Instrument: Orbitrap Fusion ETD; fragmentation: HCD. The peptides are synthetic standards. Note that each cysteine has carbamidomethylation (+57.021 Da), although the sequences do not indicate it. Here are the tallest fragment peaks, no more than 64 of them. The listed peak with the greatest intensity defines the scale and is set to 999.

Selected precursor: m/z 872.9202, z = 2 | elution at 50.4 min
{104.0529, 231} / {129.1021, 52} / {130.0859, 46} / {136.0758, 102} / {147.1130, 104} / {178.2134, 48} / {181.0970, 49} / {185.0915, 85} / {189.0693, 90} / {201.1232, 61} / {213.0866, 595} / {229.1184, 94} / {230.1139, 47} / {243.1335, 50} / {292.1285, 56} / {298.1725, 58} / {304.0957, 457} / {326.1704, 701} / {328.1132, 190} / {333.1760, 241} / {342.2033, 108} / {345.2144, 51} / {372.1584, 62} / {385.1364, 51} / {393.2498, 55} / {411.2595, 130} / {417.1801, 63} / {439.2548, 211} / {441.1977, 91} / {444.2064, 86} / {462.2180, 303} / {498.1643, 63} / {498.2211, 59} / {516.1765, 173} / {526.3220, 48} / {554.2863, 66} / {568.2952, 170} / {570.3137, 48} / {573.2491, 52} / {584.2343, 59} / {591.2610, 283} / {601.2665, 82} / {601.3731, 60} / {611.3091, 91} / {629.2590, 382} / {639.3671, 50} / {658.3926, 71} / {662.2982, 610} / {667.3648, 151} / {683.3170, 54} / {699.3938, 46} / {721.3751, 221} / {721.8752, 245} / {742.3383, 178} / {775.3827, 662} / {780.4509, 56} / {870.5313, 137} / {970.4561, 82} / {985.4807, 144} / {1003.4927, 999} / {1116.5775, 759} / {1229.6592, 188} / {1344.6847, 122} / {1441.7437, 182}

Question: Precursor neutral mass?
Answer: 1743.826 Da, from (m/z − 1.00728) × 2.

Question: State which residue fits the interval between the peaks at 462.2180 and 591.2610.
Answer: The match is glutamate (E): gap 129.0430, residue mass 129.0426.

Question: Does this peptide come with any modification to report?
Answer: No, none to report.

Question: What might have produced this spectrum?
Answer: MGDPDLLEVLAEEGEK
Confidence in the match: confident, 99%

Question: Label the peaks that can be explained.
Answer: 147.11 -> y1, 333.18 -> y3, 462.22 -> y4, 591.26 -> y5, 662.30 -> y6, 775.38 -> y7, 1003.49 -> y9, 1116.58 -> y10, 1229.66 -> y11, 1344.68 -> y12, 1441.74 -> y13, 721.38 -> y13^2+, 189.07 -> b2, 304.10 -> b3, 516.18 -> b5, 629.26 -> b6, 742.34 -> b7, 970.46 -> b9, 129.10 -> y1-H2O, 130.09 -> y1-NH3, 444.21 -> y4-H2O, 573.25 -> y5-H2O, 985.48 -> y9-H2O, 498.16 -> b5-H2O, 601.27 -> a6, 185.09 -> int. DP-CO, 201.12 -> int. DL-CO, 213.09 -> int. DP, 229.12 -> int. DL, 243.13 -> int. LE, 326.17 -> int. PDL, 328.11 -> int. DPD, 342.20 -> int. DLL, 385.14 -> int. GDPD, 439.25 -> int. PDLL, 441.20 -> int. DPDL, 568.30 -> int. PDLLE, 667.36 -> int. PDLLEV, 104.05 -> immonium M, 721.88 -> y13^2+ 13C

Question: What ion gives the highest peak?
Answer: Ion: y9. m/z: 1003.4927. Corresponds to the last 9 residues (EVLAEEGEK), charge 1+.

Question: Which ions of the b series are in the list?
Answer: b2, b3, b5, b6, b7 and b9.